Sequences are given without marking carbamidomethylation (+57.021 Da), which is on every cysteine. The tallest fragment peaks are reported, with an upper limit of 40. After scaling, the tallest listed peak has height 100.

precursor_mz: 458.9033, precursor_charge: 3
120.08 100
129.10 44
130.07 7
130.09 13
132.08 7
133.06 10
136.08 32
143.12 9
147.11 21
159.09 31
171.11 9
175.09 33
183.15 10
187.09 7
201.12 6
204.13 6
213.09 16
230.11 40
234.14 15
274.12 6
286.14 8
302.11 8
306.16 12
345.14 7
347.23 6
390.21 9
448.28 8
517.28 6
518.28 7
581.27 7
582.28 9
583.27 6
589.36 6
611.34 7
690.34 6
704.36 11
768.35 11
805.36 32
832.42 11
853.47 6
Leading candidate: MDKFLEYTLSK 99%
PTMs: none
Molecular formula: C63H99N13O19S
Calculated mass: 1373.6901 Da
Precursor error: -1.5 ppm
Backbone bonds with an ion: 6 of 10
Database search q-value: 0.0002
Source protein: Hydro-lyase family enzyme, Fe-S type, tartrate/fumarate subfamily (Ferpe_0623, H9UB59)
Position in protein: 79-89
Species: Fervidobacterium pennivorans
Residues whose order the peaks leave open: M1-F4, L5-E6
Labelled peaks:
immonium F: 120.08
y1-H2O: 129.10
y1-NH3: 130.09
immonium Y: 136.08
y1: 147.11
y2: 234.14
y3: 347.23
y4: 448.28
y5: 611.34
y7: 853.47

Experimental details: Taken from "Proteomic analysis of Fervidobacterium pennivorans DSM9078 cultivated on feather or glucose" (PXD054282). Taxonomy: Fervidobacterium pennivorans DSM 9078. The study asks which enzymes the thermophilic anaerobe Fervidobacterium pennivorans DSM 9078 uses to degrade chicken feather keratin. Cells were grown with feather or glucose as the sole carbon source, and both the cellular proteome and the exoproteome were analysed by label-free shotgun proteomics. The sample: strain: DSM 9078; genome: CP003260. enzyme=trypsin. Acquisition was done on Orbitrap Exploris 480.